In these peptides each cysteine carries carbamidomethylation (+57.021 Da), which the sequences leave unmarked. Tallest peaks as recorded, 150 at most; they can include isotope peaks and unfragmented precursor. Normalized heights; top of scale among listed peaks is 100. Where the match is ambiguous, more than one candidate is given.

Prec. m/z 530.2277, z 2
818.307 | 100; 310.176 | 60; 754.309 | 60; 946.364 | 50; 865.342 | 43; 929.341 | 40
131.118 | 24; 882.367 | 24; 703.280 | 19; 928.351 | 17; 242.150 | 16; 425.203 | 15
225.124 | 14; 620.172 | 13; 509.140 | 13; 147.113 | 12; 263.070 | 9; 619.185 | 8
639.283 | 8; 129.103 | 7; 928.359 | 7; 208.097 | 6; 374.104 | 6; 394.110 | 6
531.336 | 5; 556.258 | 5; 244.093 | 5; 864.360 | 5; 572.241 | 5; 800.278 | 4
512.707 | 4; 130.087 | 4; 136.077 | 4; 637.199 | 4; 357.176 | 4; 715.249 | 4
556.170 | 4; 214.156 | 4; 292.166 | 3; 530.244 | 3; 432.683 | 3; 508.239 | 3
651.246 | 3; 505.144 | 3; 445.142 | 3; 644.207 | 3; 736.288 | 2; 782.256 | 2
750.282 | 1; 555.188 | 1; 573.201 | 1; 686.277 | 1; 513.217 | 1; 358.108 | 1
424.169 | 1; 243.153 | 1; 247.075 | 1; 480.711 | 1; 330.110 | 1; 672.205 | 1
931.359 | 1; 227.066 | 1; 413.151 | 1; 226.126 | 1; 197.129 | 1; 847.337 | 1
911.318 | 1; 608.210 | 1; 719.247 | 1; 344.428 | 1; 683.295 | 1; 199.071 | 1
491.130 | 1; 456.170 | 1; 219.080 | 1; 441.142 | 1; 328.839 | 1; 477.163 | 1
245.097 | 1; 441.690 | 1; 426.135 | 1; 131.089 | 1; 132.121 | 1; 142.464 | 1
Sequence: IQDMM(+15.99)DYK (prob. 0.95)
Theoretical neutral mass: 1058.4413 Da | Error: -0.4 ppm | Bonds covered: 7 of 7 | Neutral mass: 1058.441 Da | Order not fixed by the main ion series: none
Interpreted peaks: 147.113 y1, 310.176 y2, 425.203 y3, 572.241 y4, 703.280 y5, 818.307 y6, 946.364 y7, 242.150 b2, 357.176 b3, 750.282 b6, 129.103 y1-H2O, 130.087 y1-NH3, 292.166 y2-H2O, 508.239 y4-CH4SO, 639.283 y5-CH4SO, 754.309 y6-CH4SO, 882.367 y7-CH4SO, 928.351 y7-H2O, 929.341 y7-NH3, 225.124 b2-NH3, 214.156 a2, 219.080 DM-CO internal, 244.093 QD internal, 247.075 DM internal, 263.070 M(+15.99)D internal, 394.110 DMM(+15.99) internal, 426.135 M(+15.99)DY internal, 509.140 DMM(+15.99)D internal, 136.077 Y immonium, 131.089 y1-NH3+i, 226.126 b2-NH3+i, 243.153 b2+i, 245.097 QD internal+i

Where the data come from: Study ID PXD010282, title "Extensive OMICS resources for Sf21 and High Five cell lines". Organisms in this study: Spodoptera frugiperda and Trichoplusia ni. The peptides result from digestion with trypsin. Note that fragments of known charge are reported as if singly charged.